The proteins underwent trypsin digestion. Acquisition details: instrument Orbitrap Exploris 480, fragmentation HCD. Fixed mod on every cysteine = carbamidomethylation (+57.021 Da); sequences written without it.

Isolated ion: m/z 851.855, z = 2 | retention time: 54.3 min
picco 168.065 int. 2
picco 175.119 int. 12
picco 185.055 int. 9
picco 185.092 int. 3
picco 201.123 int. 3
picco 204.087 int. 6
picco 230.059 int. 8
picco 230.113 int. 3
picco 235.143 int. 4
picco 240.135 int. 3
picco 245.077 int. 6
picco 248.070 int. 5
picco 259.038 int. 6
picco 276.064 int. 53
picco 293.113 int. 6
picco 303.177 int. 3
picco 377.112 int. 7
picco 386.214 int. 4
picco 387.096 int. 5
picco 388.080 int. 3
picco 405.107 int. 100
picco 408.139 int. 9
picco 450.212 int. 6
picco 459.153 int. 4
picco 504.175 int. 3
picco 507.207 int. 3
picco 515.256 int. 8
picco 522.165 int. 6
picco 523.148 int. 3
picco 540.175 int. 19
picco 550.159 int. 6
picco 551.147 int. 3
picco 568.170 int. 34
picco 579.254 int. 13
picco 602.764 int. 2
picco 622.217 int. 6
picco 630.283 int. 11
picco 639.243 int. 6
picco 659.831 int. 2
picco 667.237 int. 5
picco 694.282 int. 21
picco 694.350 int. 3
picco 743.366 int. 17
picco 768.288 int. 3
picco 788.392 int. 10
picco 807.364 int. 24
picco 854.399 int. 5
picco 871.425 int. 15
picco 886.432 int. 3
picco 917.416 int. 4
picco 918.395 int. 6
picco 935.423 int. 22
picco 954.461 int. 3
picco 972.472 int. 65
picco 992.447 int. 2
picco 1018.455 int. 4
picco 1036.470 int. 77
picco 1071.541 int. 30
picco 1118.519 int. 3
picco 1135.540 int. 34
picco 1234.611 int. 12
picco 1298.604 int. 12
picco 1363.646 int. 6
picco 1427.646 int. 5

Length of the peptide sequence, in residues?
13 residues in total.

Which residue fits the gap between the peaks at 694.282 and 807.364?
The step is 113.082; leucine or isoleucine (L/I) has residue mass 113.084 and matches it.

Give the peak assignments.
175.119 [y1 +R]; 303.177 [y2 +Q]; 450.212 [y3 +M[Oxidation]]; 579.254 [y4 +E]; 694.282 [y5 +D]; 807.364 [y6 +L]; 935.423 [y7 +Q]; 1036.470 [y8 +T]; 1135.540 [y9 +V]; 1298.604 [y10 +Y]; 1427.646 [y11 +E]; 276.064 [b2 +CD]; 405.107 [b3 +E]; 568.170 [b4 +Y]; 667.237 [b5 +V]; 768.288 [b6 +T]; 386.214 [y3-CH4SO]; 515.256 [y4-CH4SO]; 630.283 [y5-CH4SO]; 743.366 [y6-CH4SO]; 871.425 [y7-CH4SO]; 917.416 [y7-H2O]; 918.395 [y7-NH3]; 972.472 [y8-CH4SO]; 1018.455 [y8-H2O]; 1071.541 [y9-CH4SO]; 1118.519 [y9-NH3]; 1234.611 [y10-CH4SO]; 1363.646 [y11-CH4SO]; 387.096 [b3-H2O]; 550.159 [b4-H2O]; 248.070 [a2]; 377.112 [a3]; 540.175 [a4]; 639.243 [a5]; 201.123 [internal VT]; 230.113 [internal TQ]; 245.077 [internal DE]; 293.113 [internal EY]; 408.139 [internal DEY]; 507.207 [internal DEYV]

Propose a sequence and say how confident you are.
CDEYVTQLDEM[Oxidation]QR
Probability: 99%

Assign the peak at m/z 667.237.
Ion: b5. m/z: 667.237. Corresponds to the first 5 residues (CDEYV), charge 1+.

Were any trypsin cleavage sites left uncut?
None present.